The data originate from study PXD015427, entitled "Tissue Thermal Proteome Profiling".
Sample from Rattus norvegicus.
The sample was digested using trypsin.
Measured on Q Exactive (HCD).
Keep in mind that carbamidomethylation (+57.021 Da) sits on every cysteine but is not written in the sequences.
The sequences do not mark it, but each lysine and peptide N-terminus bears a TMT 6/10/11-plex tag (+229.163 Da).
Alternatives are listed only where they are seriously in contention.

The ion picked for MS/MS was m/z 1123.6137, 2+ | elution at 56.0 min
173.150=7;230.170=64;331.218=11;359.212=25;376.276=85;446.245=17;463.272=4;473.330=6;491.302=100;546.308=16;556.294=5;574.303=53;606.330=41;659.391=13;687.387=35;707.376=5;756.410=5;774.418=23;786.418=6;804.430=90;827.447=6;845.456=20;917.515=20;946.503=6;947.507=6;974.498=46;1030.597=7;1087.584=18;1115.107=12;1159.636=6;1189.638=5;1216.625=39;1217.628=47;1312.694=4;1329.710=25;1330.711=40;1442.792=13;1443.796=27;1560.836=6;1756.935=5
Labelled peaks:
376.276 → y1 +K
491.302 → y2 +D
606.330 → y3 +N(+0.98)
707.376 → y4 +T
804.430 → y5 +P
917.515 → y6 +L
1030.597 → y7 +L
1159.636 → y8 +E
359.212 → b1 +E
446.245 → b2 +S
574.303 → b3 +Q
687.387 → b4 +I
774.418 → b5 +S
845.456 → b6 +A
974.498 → b7 +E
1087.584 → b8 +I
1216.625 → b9 +E
1329.710 → b10 +L
1442.792 → b11 +L
786.418 → y5-H2O
556.294 → b3-H2O
756.410 → b5-H2O
827.447 → b6-H2O
1312.694 → b10-NH3
331.218 → a1
546.308 → a3
659.391 → a4
946.503 → a7
1115.107 → precursor-NH3^2
230.170 → whole tag
947.507 → a7 M+1
1217.628 → b9 M+1
1330.711 → b10 M+1
Putative IDs: {"ESQISAEIELLPTN(+0.98)DK": "almost certain, 99%"}
Mods: deamidation on N14; Molecular formula: C92[13C]8H166N20[15N]2O35; Mass error: +1.5 ppm; Cleavages seen: 15 of 15; From protein: AP-2 complex subunit mu (Ap2m1, P84092); Organism: Rattus norvegicus